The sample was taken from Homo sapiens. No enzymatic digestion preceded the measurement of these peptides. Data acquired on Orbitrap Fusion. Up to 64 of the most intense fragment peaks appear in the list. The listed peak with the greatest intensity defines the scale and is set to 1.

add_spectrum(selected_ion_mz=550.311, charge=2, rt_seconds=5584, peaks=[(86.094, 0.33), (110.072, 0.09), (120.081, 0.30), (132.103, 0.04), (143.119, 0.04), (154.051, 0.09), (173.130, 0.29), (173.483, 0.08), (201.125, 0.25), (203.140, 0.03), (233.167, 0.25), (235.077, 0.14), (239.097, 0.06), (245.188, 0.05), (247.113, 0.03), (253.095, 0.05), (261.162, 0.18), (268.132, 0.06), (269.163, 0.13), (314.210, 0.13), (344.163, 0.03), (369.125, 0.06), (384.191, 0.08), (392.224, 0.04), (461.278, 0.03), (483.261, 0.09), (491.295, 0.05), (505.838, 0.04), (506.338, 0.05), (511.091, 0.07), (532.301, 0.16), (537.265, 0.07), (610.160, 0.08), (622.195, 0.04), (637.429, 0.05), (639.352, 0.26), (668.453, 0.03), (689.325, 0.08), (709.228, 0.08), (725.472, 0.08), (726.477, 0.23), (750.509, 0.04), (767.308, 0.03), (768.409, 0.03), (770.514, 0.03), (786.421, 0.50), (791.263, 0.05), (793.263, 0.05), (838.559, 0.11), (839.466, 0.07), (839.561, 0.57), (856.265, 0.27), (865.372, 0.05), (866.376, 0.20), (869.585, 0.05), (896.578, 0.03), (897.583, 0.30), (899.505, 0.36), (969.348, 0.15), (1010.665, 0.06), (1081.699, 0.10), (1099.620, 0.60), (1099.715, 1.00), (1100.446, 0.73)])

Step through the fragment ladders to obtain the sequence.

The precursor at m/z 550.311 with charge 2+ has a neutral mass of 1098.607 Da.

y series from the C-terminal end, starting value H2O + H+ (19.018):
y1 132.103: +113.085 = L/I
y2 269.163: +137.060 = H
y3 384.191: +115.028 = D
y4 483.261: +99.070 = V
y? 639.352: +156.091 = a gap that could be R, or G + V
y? 786.421: +147.069 = F
y? 899.505: +113.084 = L/I
Beyond the last y ion, up to the whole peptide (MH+): 200.11 = a gap that could be L/I + S, or T + V

b series, N-terminal end first, starting from the mass of a proton (1.007):
b2 201.125: +200.118 = a gap that could be L/I + S, or T + V
b3 314.210: +113.085 = L/I
b4 461.278: +147.068 = F

Sequence with mass gaps: <gap 200.118>LF<gap 156.091>VDHL. L stands for leucine or isoleucine, which have the same mass.

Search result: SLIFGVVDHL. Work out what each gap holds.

- SL: calculated 200.116, observed 200.118
- GV: calculated 156.090, observed 156.091
The whole peptide comes to 1098.607 Da, against 1098.607 measured.

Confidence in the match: confident, 99%
Marked peaks: imm. H at 110.072, imm. F at 120.081, y1+ at 132.103, a2+ at 173.130, b2+ at 201.125, y2+ at 269.163, b3+ at 314.210, y3+ at 384.191, b4+ at 461.278, y4+ at 483.261, y6+ at 639.352, y7-H2O+ at 768.409, y7+ at 786.421, y8+ at 899.505, p+ at 1099.620
Probably mixed in: FLLGPRLVLA, charge 2, m/z 549.86; its peaks: y2+ at 203.140, b2+ at 261.162, y6+ at 668.453, y7+ at 725.472, y8+ at 838.559, b8+ at 896.578